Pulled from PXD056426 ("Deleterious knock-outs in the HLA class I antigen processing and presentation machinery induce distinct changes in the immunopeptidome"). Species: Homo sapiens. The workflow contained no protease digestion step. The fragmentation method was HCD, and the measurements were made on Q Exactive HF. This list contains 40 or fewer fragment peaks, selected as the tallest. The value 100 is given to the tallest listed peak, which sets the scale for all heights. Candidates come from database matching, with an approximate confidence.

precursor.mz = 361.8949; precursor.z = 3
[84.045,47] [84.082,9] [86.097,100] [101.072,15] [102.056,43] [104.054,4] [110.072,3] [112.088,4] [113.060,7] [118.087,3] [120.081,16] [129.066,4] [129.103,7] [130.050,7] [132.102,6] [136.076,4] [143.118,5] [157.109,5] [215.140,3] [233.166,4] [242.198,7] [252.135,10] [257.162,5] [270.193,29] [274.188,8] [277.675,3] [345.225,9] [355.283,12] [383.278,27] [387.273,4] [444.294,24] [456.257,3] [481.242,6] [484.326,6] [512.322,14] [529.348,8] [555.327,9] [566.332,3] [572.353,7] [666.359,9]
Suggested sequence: RLLEQGIRV [very strong, 99%]
Modifications: none
Theoretical neutral mass: 1082.6560 Da
Precursor error: +6.3 ppm
Intensity explained: 73%
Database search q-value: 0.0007
Protein: DNA polymerase delta catalytic subunit (POLD1, P28340)
Residues whose order the peaks leave open: R1-L2
Identified fragments:
imm. E-H2O	84.045
imm. L/I	86.097
imm. Q	101.072
imm. E	102.056
imm. R-NH3	112.088
y1	118.087
a2	242.198
y2-NH3	257.162
b2	270.193
y2	274.188
a3	355.283
b3	383.278
y3	387.273
y4	444.294
a4	484.326
b4	512.322
y5-NH3	555.327
y5	572.353